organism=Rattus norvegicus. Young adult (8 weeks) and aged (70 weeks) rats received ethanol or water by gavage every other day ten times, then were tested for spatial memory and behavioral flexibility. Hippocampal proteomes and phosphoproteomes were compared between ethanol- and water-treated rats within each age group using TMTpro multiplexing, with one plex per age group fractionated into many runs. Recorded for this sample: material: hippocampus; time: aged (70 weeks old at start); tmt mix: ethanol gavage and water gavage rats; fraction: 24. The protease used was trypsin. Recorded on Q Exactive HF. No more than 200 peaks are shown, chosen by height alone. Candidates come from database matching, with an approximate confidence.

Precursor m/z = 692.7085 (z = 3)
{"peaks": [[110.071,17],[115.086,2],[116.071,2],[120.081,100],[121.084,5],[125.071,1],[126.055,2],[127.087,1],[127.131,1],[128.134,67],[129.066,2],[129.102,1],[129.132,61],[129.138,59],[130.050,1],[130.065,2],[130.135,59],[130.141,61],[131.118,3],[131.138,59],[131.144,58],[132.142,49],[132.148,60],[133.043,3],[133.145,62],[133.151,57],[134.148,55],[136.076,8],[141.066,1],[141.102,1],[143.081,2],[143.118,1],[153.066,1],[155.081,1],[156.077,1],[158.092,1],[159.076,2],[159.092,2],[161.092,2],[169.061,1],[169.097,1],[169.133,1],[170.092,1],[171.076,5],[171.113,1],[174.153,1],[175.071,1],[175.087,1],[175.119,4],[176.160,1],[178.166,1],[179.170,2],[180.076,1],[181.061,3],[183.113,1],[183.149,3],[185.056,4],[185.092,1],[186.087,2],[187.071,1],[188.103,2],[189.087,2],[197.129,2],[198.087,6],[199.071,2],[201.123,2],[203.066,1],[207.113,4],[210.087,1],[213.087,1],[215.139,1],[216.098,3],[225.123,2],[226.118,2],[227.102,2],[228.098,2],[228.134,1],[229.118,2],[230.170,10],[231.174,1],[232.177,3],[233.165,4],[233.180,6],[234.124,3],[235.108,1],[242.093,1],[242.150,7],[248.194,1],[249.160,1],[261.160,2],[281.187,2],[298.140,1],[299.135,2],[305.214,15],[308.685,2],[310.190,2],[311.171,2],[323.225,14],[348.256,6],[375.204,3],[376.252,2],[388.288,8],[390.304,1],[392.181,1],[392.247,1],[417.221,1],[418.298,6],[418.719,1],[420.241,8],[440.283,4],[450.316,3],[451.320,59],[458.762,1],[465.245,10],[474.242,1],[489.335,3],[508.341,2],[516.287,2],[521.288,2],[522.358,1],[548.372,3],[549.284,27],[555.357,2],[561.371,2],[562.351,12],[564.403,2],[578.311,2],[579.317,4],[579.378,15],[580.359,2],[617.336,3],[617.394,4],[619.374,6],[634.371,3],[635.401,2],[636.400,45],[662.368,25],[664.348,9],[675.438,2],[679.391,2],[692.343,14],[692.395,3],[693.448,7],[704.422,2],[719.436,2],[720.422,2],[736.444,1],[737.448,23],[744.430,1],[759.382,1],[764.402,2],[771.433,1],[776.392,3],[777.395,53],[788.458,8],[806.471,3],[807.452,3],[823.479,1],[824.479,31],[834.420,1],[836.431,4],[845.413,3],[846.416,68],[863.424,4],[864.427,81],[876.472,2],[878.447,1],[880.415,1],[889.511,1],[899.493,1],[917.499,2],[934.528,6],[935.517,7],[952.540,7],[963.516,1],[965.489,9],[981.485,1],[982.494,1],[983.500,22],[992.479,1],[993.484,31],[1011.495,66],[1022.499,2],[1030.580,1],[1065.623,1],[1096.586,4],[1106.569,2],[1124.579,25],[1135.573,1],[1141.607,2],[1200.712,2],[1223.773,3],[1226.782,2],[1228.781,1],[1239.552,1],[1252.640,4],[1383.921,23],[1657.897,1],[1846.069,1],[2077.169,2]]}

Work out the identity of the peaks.
y1 +K(+304.21): 451.320
y2 +Q: 579.378
y3 +G: 636.400
y4 +T: 737.448
y5 +S: 824.479
y6 +Q: 952.540
y7 +L: 1065.623
b1 +(+304.21)-D: 420.241
b2 +E: 549.284
b3 +I: 662.368
b4 +D: 777.395
b5 +S: 864.427
b6 +F: 1011.495
b7 +L: 1124.579
b8 +Q: 1252.640
y2-H2O: 561.371
y2-NH3: 562.351
y3-NH3: 619.374
y3-NH3++: 310.190
y4-H2O: 719.436
y4-NH3: 720.422
y5-H2O: 806.471
y5-NH3: 807.452
y6-H2O: 934.528
y6-NH3: 935.517
b4-H2O: 759.382
b5-H2O: 846.416
b6-H2O: 993.484
b7-H2O: 1106.569
a1: 392.247
a2: 521.288
a3: 634.371
a5: 836.431
a6: 983.500
a7: 1096.586
TG-H2O internal: 141.066
GQ-CO internal: 158.092
TG internal: 159.076
ST-CO internal: 161.092
ST-H2O internal: 171.076
DS-CO internal: 175.071
DS-H2O internal: 185.056
GQ internal: 186.087
QS-CO internal: 188.103
ST internal: 189.087
QS-H2O internal: 198.087
ID-CO internal: 201.123
DS internal: 203.066
SF-CO internal: 207.113
QS internal: 216.098
ID internal: 229.118
FL-CO internal: 233.165
SF internal: 235.108
LQ internal: 242.150
FL internal: 261.160
Imm-F: 120.081
cleaved tag: 305.214
reporter ion: 127.131
reporter ion: 128.134
reporter ion: 129.132
reporter ion: 129.138
reporter ion: 130.135
reporter ion: 130.141
reporter ion: 131.138
reporter ion: 131.144
reporter ion: 132.142
reporter ion: 132.148
reporter ion: 133.145
reporter ion: 133.151
reporter ion: 134.148
Imm-F isotope: 121.084

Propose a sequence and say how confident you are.
(+304.21)-DEIDSFLQSTGQK(+304.21) (prob. 99%)

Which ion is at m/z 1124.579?
The peak at m/z 1124.579 comes from b7, that is, the first 7 residues (DEIDSFL), charge 1+.

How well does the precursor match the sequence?
The m/z calculates to 692.7083, so the error is +0.2 ppm.

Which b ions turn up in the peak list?
b1, b2, b3, b4, b5, b6, b7 and b8.

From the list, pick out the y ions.
y1, y2, y3, y4, y5, y6 and y7.